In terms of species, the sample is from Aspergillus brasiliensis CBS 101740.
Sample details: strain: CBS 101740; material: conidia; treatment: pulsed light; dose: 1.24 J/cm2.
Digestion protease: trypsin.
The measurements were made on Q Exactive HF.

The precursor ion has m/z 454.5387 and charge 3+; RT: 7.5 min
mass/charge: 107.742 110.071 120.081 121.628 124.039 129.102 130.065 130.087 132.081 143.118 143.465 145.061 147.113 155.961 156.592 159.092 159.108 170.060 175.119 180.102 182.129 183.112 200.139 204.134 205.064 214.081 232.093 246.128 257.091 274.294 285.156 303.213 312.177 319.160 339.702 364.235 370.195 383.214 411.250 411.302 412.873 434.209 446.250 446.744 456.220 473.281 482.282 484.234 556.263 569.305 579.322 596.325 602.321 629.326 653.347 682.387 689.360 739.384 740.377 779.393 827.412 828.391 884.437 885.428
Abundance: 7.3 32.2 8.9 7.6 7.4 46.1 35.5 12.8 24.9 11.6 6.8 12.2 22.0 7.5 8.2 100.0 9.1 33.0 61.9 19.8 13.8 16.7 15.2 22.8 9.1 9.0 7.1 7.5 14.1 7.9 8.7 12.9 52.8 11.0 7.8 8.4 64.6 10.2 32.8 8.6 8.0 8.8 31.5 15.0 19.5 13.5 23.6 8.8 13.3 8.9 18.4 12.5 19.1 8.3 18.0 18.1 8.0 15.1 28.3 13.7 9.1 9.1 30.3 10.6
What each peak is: 175.119 y1, 312.177 y2, 156.592 y2(2+), 411.250 y3, 482.282 y4, 596.325 y5, 653.347 y6, 740.377 y7, 827.412 y8, 884.437 y9, 434.209 y9-17(2+), 214.081 internal-GSS-18, 232.093 internal-GSS, 285.156 internal-NAV, 110.071 immonium H, 159.092 immonium W
Putative peptide: WSGM[+15.9949]GSSGNAVHR
Match confidence: very strong, 99%
Next best: none found
Modifications: oxidation on M4
Elemental formula: C55H84N20O19S
Calculated mass: 1360.5942 Da
Mass error: +0.0 ppm
Intensity explained: 37%
Cleavages seen: 9 of 12
From protein: CENP-V/GFA domain-containing protein (ASPBRDRAFT_131017, A0A1L9UD32)
Protein positions: 60-72
Precursor neutral mass: 1360.594 Da
Residues the ladder does not order: W1-M4